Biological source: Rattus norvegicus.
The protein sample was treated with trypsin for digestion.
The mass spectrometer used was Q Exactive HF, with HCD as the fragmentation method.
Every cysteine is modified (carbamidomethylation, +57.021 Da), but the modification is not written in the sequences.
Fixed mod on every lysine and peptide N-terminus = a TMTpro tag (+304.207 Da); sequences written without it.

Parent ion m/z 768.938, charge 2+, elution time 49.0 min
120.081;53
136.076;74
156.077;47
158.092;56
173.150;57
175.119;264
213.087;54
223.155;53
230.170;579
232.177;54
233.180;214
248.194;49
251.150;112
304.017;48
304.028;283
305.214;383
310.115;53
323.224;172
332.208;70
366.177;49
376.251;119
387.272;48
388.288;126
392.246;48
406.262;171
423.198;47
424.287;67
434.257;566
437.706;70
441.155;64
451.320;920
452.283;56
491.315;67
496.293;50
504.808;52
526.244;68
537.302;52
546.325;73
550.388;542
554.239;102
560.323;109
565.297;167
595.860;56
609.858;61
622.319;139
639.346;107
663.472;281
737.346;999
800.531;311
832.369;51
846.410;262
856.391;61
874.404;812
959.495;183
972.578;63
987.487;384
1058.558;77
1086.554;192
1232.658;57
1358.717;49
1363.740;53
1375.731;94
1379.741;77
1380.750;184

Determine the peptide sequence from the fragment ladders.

Converting the precursor at m/z 768.938 (2+) to neutral mass gives 1535.861 Da.

Starting from water plus a proton (19.018), the y series reads from the C-terminus:
y1 451.320: +432.302 = K(+304.21)
y2 550.388: +99.068 = V
y3 663.472: +113.084 = L/I
y4 800.531: +137.059 = H
y6 972.578: +172.047 = tentatively D + G, order unknown
The last y ion falls 564.29 short of MH+, which corresponds to tentatively E + M, after taking off the terminal +304.21, order unknown

b ladder as read from the N-terminus, with a proton (1.007) as the base:
b1 434.257: +433.250 = E with the terminal +304.21
b2 565.297: +131.040 = M
b3 622.319: +57.022 = G
b4 737.346: +115.027 = D
b5 874.404: +137.058 = H
b6 987.487: +113.083 = L/I
b7 1086.554: +99.067 = V
From the final b ion to the whole peptide (MH+ minus water): 432.30 = K(+304.21)

Match: EMGDHLVK, calculated mass 1535.863 Da. The mass differences alone cannot distinguish L from I.

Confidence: very high, 99%
Assigned peaks:
223.16: internal-HL-CO
251.15: internal-HL
305.21: tag ion
310.12: internal-GDH
366.18: internal-DHL
406.26: a1
423.20: internal-GDHL
434.26: b1
437.71: b5²⁺
441.16: internal-MGDH
451.32: y1
537.30: a2
550.39: y2
565.30: b2
622.32: b3
663.47: y3
737.35: b4
800.53: y4
846.41: a5
856.39: b5-H2O
874.40: b5
959.50: a6
972.58: y6
987.49: b6
1058.56: a7
1086.55: b7